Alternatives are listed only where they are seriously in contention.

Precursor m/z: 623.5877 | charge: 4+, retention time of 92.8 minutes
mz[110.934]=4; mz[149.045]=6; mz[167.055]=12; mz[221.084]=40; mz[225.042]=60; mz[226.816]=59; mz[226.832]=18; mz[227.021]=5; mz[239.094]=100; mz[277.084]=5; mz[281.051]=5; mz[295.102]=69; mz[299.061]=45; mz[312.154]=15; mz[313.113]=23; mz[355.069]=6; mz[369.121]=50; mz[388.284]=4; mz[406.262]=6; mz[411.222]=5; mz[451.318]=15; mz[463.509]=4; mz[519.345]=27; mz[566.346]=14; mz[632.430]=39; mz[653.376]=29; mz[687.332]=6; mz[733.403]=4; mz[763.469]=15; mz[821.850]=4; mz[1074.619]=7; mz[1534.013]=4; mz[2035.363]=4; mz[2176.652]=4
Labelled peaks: 451.318 (y1 +K[TMTpro]); 566.346 (y2 +D); 653.376 (y3 +S); 406.262 (b1 +[TMTpro]-T); 519.345 (b2 +I); 632.430 (b3 +I); 763.469 (b4 +M); 1074.619 (b7 +PVD); 312.154 (internal PVD); 411.222 (internal PVDV); 687.332 (internal PVDVFE)
Candidate peptides: {"[TMTpro]-TIIMPVDVFEM[Oxidation]ELSDK[TMTpro]": "almost certain, 99%"}
Modifications: a TMTpro tag on the N-terminus, oxidation on M11 and a TMTpro tag on K16; Molecular formula: C99[13C]14H185N19[15N]4O34S2; Precursor mass error: -1.2 ppm; Explained intensity: 25%; Neutral mass: 2490.322 Da

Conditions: Proteins were cut into peptides with trypsin. Analysis was carried out on Orbitrap Fusion Lumos.